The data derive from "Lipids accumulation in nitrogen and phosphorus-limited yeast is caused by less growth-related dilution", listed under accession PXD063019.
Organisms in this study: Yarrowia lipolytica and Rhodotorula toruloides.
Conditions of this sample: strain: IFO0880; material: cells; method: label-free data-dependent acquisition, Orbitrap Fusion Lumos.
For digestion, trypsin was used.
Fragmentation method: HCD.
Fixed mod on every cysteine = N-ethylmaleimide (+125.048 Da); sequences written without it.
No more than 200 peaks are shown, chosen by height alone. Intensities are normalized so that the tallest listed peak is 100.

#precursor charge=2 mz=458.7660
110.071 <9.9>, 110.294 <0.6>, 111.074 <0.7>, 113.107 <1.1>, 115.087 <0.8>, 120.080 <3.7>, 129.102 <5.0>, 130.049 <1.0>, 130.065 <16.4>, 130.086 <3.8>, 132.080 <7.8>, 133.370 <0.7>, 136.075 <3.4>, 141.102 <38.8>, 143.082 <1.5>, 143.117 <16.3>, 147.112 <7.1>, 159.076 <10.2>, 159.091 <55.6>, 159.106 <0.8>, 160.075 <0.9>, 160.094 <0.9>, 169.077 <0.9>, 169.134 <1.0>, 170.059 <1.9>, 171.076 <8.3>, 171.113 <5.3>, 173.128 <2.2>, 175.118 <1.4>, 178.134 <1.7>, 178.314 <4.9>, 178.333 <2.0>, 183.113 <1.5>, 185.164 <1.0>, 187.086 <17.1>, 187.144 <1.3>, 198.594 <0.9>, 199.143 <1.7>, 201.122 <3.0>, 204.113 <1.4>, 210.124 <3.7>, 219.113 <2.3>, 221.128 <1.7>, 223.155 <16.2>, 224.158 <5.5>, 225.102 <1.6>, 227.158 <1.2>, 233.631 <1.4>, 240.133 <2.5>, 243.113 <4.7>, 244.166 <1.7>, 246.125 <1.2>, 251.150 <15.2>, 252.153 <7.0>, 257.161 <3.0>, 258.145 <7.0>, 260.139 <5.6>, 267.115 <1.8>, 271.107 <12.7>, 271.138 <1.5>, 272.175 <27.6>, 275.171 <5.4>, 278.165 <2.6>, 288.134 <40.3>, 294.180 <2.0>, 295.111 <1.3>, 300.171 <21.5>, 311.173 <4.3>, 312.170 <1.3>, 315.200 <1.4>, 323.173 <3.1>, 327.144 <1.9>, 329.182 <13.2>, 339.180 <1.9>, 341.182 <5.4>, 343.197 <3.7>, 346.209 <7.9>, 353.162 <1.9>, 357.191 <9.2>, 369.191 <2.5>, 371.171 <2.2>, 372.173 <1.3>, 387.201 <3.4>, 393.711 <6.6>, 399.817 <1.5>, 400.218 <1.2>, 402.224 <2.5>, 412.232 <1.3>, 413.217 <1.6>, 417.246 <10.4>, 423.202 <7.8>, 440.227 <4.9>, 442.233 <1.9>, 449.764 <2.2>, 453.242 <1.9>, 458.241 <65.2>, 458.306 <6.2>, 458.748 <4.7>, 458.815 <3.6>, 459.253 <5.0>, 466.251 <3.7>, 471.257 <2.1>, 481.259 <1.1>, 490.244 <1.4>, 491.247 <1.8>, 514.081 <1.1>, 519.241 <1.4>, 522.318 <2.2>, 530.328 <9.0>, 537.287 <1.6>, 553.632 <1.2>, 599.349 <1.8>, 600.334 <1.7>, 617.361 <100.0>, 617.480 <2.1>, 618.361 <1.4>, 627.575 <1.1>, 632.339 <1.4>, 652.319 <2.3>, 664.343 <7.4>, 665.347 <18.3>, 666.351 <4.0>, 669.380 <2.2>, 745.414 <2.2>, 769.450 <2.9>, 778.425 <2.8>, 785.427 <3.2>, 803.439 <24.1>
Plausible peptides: {"LWSLAAQK": 0.75, "LWSIAAQK": 0.20}
Leucine and isoleucine cannot be told apart here.
Assigned peaks for the first candidate: 115.087 -> internal-AA-CO, 129.102 -> y1-H2O, 130.086 -> y1-NH3, 143.082 -> internal-AA, 147.112 -> y1, 159.091 -> immonium W, 160.094 -> immonium W 13C, 173.128 -> internal-SL-CO, 183.113 -> internal-SL-H2O, 201.122 -> internal-SL, 257.161 -> y2-H2O, 258.145 -> y2-NH3, 271.138 -> internal-AAQ, 272.175 -> a2, 275.171 -> y2, 300.171 -> b2, 329.182 -> y3-NH3, 343.197 -> internal-SLAA, 346.209 -> y3, 369.191 -> b3-H2O, 387.201 -> b3, 393.711 -> y7-NH3++, 400.218 -> y4-NH3, 402.224 -> y7++, 417.246 -> y4, 449.764 -> p-H2O++, 458.241 -> internal-WSLA, 530.328 -> y5, 599.349 -> y6-H2O, 600.334 -> y6-NH3, 617.361 -> y6, 618.361 -> y6 13C, 785.427 -> y7-H2O, 803.439 -> y7